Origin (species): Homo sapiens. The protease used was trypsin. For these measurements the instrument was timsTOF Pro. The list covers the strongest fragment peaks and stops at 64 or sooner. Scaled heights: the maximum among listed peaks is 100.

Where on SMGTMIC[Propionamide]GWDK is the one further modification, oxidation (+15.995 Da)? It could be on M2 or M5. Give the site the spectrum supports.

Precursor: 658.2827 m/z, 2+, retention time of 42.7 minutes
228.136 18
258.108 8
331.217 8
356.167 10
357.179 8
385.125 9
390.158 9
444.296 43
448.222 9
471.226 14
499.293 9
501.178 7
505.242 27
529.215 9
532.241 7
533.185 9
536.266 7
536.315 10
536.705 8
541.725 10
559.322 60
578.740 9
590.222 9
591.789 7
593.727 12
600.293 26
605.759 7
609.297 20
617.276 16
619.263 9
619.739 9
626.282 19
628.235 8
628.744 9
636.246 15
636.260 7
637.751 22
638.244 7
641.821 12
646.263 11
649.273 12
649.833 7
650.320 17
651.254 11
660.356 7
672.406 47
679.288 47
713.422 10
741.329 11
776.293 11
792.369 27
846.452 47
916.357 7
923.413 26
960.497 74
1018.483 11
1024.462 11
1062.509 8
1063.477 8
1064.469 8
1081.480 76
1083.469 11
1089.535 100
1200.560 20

Take y7 at 923.413, y8 at 1024.462 and y9 at 1081.480: this evidence fits M2 and not M5. The modification is located at M2, i.e. SM[Oxidation]GTMIC[Propionamide]GWDK.

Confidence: 99%
Fragment ions: 448.222 y3, 505.242 y4, 532.241 y9-18^2+, 533.185 int(C[Propionamide]GWD), 605.759 y10-18^2+, 619.263 b6-18, 626.282 prec-64^2+, 649.273 prec-18^2+, 679.288 y5, 792.369 y6, 923.413 y7, 1024.462 y8, 1063.477 y9-18, 1081.480 y9